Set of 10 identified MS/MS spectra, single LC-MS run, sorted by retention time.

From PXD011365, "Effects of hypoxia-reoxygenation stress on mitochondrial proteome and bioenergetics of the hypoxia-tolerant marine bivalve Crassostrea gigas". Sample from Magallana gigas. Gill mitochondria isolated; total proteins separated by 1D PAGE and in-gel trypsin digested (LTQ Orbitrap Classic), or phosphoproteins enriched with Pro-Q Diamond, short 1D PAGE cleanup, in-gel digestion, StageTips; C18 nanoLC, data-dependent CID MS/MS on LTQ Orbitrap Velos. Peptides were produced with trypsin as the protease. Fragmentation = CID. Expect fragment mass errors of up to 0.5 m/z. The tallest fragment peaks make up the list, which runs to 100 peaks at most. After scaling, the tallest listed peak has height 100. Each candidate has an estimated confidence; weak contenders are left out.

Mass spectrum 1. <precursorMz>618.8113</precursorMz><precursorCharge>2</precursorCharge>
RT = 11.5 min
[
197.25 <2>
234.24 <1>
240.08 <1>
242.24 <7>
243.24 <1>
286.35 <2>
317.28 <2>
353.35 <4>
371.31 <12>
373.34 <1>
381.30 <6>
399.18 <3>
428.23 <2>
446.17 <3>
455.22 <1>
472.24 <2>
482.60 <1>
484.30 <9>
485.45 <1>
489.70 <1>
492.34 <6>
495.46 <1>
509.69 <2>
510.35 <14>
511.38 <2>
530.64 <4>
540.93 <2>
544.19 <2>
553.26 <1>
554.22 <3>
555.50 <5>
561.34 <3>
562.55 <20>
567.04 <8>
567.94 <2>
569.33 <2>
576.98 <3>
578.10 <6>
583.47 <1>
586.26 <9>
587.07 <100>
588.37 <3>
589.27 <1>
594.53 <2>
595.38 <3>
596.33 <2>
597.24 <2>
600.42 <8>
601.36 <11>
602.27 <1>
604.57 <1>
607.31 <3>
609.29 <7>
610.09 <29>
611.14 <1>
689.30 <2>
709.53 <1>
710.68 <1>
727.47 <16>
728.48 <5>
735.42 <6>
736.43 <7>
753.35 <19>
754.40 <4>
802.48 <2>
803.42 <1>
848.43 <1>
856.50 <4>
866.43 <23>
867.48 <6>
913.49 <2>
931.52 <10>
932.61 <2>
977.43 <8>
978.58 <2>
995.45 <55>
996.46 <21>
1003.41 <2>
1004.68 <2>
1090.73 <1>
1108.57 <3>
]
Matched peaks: {"y3": 381.30, "y4": 510.35, "y6": 753.35, "y7": 866.43, "y8": 995.45, "y9^2": 562.55, "b2": 242.24, "b3": 371.31, "b4": 484.30, "b6": 727.47, "b7": 856.50, "y4-18": 492.34, "y5-18": 607.31, "y6-18": 735.42, "y6-17": 736.43, "y8-18": 977.43, "b3-18": 353.35, "b5-17": 595.38, "precursor-18^2": 610.09, "b4+i": 485.45, "y4+i": 511.38, "b6+i": 728.48, "y6+i": 754.40, "y7+i": 867.48, "y8-18+i": 978.58, "y8+i": 996.46}
Possible peptides: {"LKEIQDEM[Oxidation]SK": "confident"}

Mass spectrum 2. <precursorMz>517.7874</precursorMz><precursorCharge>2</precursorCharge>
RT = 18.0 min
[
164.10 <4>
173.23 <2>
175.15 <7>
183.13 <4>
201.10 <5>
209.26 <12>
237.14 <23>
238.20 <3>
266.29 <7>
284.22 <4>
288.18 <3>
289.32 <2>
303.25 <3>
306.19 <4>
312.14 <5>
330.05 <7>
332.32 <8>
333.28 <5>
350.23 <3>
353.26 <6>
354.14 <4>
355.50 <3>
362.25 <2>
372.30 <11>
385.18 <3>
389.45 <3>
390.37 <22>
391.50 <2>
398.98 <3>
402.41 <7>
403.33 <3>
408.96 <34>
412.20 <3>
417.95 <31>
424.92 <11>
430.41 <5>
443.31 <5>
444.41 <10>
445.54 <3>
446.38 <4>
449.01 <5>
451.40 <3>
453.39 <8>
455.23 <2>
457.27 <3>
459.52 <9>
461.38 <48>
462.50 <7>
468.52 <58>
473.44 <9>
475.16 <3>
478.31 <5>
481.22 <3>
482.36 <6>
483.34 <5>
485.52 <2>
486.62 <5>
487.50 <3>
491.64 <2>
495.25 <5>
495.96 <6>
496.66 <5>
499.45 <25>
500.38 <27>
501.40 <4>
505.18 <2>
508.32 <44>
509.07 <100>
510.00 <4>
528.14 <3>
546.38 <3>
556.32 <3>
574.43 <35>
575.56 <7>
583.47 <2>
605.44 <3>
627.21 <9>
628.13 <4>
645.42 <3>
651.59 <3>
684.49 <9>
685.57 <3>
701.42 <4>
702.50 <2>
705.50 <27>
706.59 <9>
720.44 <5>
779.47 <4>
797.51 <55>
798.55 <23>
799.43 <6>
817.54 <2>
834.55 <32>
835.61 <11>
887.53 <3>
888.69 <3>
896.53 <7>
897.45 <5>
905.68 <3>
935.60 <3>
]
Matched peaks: {"y1": 175.15, "y2": 303.25, "y3": 390.37, "y4": 461.38, "y5": 574.43, "y6": 705.50, "y7": 834.55, "y7^2": 417.95, "y8": 935.60, "y8^2": 468.52, "b6": 645.42, "y3-18": 372.30, "y4-17": 444.41, "y7-17": 817.54, "y7-18^2": 408.96, "y8-18^2": 459.52, "b2-18": 183.13, "a2": 173.23, "precursor-18^2": 509.07, "y3+i": 391.50, "y4-17+i": 445.54, "y4+i": 462.50, "y5+i": 575.56, "y6+i": 706.59, "y7+i": 835.61}
Possible peptides: {"VTEMLASKR": "confident"}

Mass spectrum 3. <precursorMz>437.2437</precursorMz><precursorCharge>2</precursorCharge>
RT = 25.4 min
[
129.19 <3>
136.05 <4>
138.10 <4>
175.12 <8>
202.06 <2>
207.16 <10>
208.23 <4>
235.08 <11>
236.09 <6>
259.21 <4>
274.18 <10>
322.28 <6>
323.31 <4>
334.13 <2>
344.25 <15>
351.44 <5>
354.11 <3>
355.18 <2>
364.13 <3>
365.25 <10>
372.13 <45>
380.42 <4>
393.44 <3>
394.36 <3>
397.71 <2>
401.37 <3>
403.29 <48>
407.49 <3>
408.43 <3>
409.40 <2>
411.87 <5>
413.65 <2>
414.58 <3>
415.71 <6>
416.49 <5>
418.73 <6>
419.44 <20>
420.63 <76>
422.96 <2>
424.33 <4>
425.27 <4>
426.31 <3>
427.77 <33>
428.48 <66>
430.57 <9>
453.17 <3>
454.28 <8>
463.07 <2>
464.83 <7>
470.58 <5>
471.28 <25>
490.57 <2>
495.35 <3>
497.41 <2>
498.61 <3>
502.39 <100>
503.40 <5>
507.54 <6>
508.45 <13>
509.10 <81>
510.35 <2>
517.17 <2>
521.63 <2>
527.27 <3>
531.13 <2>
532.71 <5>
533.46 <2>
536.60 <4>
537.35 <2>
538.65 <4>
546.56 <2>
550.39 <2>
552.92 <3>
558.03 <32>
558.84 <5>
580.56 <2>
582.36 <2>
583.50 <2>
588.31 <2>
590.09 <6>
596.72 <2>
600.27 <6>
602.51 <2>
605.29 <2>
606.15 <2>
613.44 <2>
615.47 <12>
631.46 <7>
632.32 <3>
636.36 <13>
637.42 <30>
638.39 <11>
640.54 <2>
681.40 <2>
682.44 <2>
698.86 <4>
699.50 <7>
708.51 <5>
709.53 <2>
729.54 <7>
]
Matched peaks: {"y1": 175.12, "y2": 274.18, "y3": 403.29, "y4": 502.39, "y5": 615.47, "y6": 729.54, "y6^2": 365.25, "b3": 259.21, "b4": 372.13, "b5": 471.28, "b6": 600.27, "b7": 699.50, "b5-17": 454.28, "b6-18": 582.36, "b7-17": 682.44, "a4": 344.25, "precursor-18^2": 428.48, "y4+i": 503.40}
Possible peptides: {"GSNLVEVR": "confident"}

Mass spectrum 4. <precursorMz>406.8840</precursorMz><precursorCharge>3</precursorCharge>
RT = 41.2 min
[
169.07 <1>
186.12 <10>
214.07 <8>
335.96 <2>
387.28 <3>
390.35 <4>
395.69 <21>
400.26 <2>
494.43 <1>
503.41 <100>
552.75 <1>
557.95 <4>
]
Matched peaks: {"y6^2": 390.35, "y8^2": 503.41, "b2": 214.07, "a2": 186.12}
Possible peptides: {"NVPELKFEDK": "fairly confident"}

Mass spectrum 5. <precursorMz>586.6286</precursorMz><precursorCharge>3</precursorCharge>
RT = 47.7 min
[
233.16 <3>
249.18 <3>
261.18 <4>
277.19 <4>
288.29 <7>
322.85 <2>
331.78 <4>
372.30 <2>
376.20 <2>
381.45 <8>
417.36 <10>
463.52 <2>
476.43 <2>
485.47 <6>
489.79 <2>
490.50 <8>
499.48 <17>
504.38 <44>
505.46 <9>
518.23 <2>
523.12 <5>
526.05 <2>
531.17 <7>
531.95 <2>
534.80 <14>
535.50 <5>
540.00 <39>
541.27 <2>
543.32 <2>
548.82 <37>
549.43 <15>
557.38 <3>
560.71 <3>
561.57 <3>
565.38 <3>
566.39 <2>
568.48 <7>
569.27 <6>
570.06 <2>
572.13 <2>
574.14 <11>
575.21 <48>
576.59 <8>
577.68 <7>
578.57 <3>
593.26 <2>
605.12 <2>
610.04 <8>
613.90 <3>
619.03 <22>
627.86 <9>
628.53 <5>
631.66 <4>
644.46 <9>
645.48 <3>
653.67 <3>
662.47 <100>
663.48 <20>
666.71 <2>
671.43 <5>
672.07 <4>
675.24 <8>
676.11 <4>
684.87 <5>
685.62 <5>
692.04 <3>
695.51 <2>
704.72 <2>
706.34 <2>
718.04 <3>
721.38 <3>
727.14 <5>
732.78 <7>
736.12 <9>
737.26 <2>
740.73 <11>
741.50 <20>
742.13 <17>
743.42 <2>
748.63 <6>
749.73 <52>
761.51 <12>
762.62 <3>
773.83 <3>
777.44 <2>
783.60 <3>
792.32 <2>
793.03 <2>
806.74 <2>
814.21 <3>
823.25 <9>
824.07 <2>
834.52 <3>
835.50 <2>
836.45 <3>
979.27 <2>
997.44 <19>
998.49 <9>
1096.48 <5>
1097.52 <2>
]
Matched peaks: {"y2": 288.29, "y3": 417.36, "y5": 575.21, "y6": 662.47, "y7": 761.51, "y7^2": 381.45, "y13^2": 692.04, "y14^2": 749.73, "y15^2": 823.25, "b2": 261.18, "b7": 777.44, "b8": 834.52, "b9": 997.44, "b9^2": 499.48, "b10^2": 548.82, "b13^2": 671.43, "b14^2": 736.12, "y5-18": 557.38, "y6-18": 644.46, "b9-18^2": 490.50, "b10-18^2": 540.00, "y4 or b4": 504.38, "b12-18^2 or y12-18^2": 619.03, "y12^2 or b12^2": 627.86, "y6+i": 663.48, "y7+i": 762.62, "b9+i": 998.49}
Possible peptides: {"IFDKDGTGYVSASELR": "confident"}

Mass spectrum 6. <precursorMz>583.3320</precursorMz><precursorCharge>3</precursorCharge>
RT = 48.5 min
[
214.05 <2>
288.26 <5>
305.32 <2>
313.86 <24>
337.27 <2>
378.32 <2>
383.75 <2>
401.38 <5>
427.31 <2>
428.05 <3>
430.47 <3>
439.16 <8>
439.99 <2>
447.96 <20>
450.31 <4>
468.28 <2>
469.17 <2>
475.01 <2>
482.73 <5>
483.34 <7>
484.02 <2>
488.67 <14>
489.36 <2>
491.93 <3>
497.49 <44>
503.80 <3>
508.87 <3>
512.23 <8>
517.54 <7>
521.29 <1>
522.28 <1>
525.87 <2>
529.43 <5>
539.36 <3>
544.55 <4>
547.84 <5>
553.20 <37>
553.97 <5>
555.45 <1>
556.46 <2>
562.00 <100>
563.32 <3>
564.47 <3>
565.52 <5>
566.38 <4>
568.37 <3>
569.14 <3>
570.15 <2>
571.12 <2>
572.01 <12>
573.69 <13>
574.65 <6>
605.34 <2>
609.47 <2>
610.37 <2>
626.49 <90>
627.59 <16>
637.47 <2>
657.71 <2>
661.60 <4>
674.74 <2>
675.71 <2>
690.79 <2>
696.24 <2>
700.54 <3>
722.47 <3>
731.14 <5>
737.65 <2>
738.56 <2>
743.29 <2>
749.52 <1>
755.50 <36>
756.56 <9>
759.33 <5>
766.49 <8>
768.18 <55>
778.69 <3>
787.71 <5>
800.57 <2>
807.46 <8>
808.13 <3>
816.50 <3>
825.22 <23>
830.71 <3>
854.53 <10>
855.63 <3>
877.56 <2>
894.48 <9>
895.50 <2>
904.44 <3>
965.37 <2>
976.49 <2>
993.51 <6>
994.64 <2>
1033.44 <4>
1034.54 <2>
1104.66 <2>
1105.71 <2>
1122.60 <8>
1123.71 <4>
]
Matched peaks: {"y2": 288.26, "y3": 401.38, "y4": 529.43, "y5": 626.49, "y5^2": 313.86, "y6": 755.50, "y7": 854.53, "y8^2": 491.93, "y9^2": 556.46, "y13^2": 768.18, "y14^2": 825.22, "b7": 766.49, "b8": 894.48, "b8^2": 447.96, "b9": 993.51, "b9^2": 497.49, "b10": 1122.60, "b10^2": 562.00, "b9-18^2 or b9-17^2": 488.67, "y13^3 or y4-17": 512.23, "y5+i": 627.59, "y6+i": 756.56, "y7+i": 855.63, "b8+i": 895.50, "b9+i": 994.64, "b10+i": 1123.71}
Possible peptides: {"VNGRPLEQVEPQILR": "confident"}

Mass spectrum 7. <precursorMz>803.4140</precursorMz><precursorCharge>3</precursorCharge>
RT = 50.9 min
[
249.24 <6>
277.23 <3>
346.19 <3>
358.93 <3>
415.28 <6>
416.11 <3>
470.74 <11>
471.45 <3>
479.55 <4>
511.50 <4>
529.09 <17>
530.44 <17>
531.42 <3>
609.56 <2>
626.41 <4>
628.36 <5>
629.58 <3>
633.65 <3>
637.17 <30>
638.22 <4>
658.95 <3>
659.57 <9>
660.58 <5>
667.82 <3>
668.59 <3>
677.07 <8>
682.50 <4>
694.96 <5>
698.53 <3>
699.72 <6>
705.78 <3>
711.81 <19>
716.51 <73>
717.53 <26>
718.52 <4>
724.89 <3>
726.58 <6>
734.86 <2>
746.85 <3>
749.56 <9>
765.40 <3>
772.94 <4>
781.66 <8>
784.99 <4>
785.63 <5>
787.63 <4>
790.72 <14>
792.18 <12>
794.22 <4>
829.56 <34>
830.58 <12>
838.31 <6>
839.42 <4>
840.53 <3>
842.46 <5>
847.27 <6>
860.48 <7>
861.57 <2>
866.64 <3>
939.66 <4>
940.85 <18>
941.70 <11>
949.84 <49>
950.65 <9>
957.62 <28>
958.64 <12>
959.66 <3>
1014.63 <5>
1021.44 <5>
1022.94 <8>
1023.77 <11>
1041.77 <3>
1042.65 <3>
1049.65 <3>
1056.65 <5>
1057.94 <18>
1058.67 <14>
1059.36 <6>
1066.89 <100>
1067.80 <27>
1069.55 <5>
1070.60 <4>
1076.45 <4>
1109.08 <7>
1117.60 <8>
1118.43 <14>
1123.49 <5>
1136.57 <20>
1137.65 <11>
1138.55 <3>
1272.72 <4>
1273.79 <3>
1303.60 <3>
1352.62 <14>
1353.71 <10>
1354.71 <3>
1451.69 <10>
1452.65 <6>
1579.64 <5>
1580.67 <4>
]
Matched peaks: {"y4": 530.44, "y5": 659.57, "y6": 716.51, "y7": 829.56, "y7^2": 415.28, "y8": 957.62, "y9": 1056.65, "y9^2": 529.09, "y11": 1272.72, "y11^2": 637.17, "y14^2": 787.63, "y17^2": 949.84, "y18^2": 1022.94, "y19^2": 1066.89, "y19^3": 711.81, "b2": 277.23, "b10": 1136.57, "b12": 1352.62, "b13": 1451.69, "b13^2": 726.58, "b14^2": 790.72, "b20^2": 1117.60, "y6-18": 698.53, "y8-18": 939.66, "a2": 249.24, "y4+i": 531.42, "y6+i": 717.53, "y7+i": 830.58, "y8+i": 958.64, "b10+i": 1137.65, "y11+i": 1273.79, "b12+i": 1353.71, "b13+i": 1452.65}
Possible peptides: {"YLSFPARGEDSEVQIGENKLR": "confident"}

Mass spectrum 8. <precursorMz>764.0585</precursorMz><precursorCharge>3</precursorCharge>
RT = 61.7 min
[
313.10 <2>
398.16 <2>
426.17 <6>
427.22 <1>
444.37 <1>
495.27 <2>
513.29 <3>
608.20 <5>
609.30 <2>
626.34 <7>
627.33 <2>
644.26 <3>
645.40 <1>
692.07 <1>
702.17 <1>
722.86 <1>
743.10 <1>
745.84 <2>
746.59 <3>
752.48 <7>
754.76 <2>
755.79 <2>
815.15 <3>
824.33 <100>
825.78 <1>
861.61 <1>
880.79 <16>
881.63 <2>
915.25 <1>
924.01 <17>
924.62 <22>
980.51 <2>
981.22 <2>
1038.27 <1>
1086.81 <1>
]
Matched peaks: {"y14^2": 824.33, "y15^2": 880.79, "y16^2": 924.01, "b6": 644.26, "b9^2": 495.27, "b11^2": 608.20, "b3-18": 313.10, "b4-18": 426.17, "b5-18": 513.29, "b6-18": 626.34, "b4-18+i": 427.22, "b6+i": 645.40}
Possible peptides: {"ESNLSIPFTPEDIADETKRK": "fairly confident"}

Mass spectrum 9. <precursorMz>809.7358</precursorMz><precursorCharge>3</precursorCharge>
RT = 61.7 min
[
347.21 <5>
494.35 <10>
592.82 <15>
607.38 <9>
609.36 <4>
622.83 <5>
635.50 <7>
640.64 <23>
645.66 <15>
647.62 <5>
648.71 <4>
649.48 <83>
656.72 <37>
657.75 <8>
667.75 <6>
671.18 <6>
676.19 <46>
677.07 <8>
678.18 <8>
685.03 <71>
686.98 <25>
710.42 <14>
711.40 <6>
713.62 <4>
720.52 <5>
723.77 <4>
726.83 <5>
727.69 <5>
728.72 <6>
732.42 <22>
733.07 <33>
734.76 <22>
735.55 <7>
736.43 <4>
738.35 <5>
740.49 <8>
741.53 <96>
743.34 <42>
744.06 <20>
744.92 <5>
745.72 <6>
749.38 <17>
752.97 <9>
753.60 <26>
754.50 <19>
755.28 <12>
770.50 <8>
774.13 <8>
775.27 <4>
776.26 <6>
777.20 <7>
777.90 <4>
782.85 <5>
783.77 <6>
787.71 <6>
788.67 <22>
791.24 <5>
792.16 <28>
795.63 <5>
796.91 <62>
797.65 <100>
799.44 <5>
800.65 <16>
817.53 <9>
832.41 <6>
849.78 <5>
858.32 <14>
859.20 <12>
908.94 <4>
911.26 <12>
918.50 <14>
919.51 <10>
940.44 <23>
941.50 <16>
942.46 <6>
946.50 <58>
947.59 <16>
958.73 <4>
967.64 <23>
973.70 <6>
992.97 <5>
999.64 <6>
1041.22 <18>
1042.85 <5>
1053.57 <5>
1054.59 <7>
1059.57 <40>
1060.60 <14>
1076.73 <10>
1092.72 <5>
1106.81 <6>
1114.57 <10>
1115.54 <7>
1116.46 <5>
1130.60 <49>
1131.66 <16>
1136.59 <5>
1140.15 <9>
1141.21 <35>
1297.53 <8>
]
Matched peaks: {"y3": 347.21, "y4": 494.35, "y5": 607.38, "y6": 720.52, "y7": 817.53, "y8": 946.50, "y9": 1059.57, "y10": 1130.60, "b10^2": 592.82, "b11": 1297.53, "b11^2": 649.48, "b12^2": 685.03, "b13^2": 741.53, "b16^2": 911.26, "b17^2": 967.64, "b18^2": 1041.22, "b19^2": 1076.73, "y7-18": 799.44, "b13-18^2": 732.42, "b14-18^2": 796.91, "y8+i": 947.59, "y9+i": 1060.60, "y10+i": 1131.66}
Possible peptides: {"M[Oxidation]HQLENTEANIALEPLLM[Oxidation]AEK": "confident"}

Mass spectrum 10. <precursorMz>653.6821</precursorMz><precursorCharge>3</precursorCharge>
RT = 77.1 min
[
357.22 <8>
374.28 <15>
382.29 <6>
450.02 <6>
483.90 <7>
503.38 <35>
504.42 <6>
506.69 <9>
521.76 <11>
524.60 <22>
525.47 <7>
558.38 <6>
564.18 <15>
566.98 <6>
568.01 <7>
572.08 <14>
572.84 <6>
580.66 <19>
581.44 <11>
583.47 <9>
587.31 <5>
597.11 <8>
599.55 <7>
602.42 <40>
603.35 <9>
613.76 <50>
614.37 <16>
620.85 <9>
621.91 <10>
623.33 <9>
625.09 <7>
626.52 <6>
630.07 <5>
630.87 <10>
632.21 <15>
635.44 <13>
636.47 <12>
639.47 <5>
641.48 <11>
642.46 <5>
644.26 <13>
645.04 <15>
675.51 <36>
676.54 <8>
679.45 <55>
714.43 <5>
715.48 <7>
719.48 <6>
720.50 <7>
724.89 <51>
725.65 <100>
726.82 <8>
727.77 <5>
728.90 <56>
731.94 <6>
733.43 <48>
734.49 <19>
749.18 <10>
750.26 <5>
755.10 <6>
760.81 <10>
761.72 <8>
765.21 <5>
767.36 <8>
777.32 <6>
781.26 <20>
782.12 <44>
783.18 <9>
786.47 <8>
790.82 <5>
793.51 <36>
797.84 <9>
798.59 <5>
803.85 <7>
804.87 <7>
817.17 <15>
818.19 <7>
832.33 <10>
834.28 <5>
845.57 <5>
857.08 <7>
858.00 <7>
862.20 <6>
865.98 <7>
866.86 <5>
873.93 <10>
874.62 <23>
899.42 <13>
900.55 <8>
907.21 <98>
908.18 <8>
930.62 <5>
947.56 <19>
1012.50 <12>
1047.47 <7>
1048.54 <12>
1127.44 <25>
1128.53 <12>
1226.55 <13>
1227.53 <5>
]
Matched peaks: {"y3": 374.28, "y4": 503.38, "y5": 602.42, "y6": 733.43, "y8": 947.56, "y15^2": 874.62, "b4": 382.29, "b7": 786.47, "b8": 899.42, "b9": 1012.50, "b11": 1226.55, "b11^2": 613.76, "b12^2": 679.45, "b13^2": 728.90, "b14^2": 793.51, "b16^2": 907.21, "y3-17": 357.22, "b6-18": 639.47, "y4+i": 504.42, "y5+i": 603.35, "y6+i": 734.49, "b8+i": 900.55, "b11+i": 1227.53}
Possible peptides: {"NPAVFQELLDVMVEQVK": "confident"}